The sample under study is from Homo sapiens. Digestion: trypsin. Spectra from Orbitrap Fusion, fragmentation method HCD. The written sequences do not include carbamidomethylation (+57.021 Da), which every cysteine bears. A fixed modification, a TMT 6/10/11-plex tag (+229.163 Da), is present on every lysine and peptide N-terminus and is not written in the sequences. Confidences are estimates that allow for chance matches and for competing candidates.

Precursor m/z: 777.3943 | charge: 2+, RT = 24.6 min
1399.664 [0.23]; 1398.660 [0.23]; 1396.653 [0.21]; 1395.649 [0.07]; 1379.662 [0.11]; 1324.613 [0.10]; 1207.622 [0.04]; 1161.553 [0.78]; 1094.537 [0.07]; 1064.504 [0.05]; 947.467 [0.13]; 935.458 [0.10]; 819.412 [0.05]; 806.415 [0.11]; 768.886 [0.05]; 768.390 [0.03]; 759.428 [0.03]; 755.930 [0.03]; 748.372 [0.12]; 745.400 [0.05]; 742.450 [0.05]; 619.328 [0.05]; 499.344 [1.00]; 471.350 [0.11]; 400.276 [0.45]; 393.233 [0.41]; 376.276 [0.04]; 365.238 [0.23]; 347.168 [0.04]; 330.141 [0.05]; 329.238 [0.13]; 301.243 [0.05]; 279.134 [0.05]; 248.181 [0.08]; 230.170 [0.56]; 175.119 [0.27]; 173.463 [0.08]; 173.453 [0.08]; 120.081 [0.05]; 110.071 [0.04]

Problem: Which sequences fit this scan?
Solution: YPEEAQFLGDR (firm, 99%)

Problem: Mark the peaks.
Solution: [(120.081, "F immonium"), (175.119, "y1+"), (230.170, "cleaved tag"), (330.141, "y3-NH3+"), (347.168, "y3+"), (365.238, "a1+"), (393.233, "b1+"), (619.328, "b3+"), (748.372, "b4+"), (768.390, "parent-H2O++"), (768.886, "parent-NH3++"), (806.415, "y7+"), (819.412, "b5+"), (935.458, "y8+"), (947.467, "b6+"), (1064.504, "y9+"), (1094.537, "b7+"), (1161.553, "y10+"), (1207.622, "b8+"), (1379.662, "b10+")]

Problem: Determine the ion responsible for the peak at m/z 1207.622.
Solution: At m/z 1207.622 the ion is b8+, which denotes the first 8 residues (YPEEAQFL), charge 1+.